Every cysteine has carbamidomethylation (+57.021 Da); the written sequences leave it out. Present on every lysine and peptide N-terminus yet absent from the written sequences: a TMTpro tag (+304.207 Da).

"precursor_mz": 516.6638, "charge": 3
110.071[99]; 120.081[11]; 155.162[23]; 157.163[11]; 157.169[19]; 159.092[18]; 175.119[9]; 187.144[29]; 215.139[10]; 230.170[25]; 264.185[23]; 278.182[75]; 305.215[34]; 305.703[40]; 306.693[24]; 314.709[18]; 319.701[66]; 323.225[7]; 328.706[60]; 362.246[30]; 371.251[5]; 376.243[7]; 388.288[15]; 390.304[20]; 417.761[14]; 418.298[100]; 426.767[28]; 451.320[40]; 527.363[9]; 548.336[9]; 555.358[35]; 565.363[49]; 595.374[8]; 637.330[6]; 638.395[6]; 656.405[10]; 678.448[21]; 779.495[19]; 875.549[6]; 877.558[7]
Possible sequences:
- LHTLTLNK (almost certain)
Modifications: only the fixed ones
Formula: C58[13C]14H124N14[15N]4O18
Calculated mass: 1546.9692 Da
Share of listed intensity explained: 70%
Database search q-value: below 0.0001
Protein match: Leucine-rich melanocyte differentiation-associated protein (LRMDA, Q9H2I8)
Species: Homo sapiens
Measured neutral mass: 1546.970 Da
Residues whose order the peaks leave open: none
What each peak is:
451.320 → y1+
565.363 → y2+
678.448 → y3+
779.495 → y4+
418.298 → b1+
555.358 → b2+
278.182 → b2++
656.405 → b3+
328.706 → b3++
548.336 → y2-NH3+
875.549 → y5-NH3+
638.395 → b3-H2O+
319.701 → b3-H2O++
376.243 → b4-H2O++
426.767 → b5-H2O++
390.304 → a1+
527.363 → a2+
187.144 → int(TL-CO)
215.139 → int(TL)
110.071 → immonium H
305.215 → whole tag

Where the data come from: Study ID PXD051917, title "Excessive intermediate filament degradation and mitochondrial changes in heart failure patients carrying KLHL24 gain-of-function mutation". The sample was taken from Homo sapiens. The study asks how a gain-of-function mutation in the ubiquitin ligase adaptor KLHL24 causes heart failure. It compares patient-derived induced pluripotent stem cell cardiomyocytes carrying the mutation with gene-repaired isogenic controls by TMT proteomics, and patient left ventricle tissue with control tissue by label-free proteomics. Digested with trypsin. Acquired on Orbitrap Exploris 480 with HCD.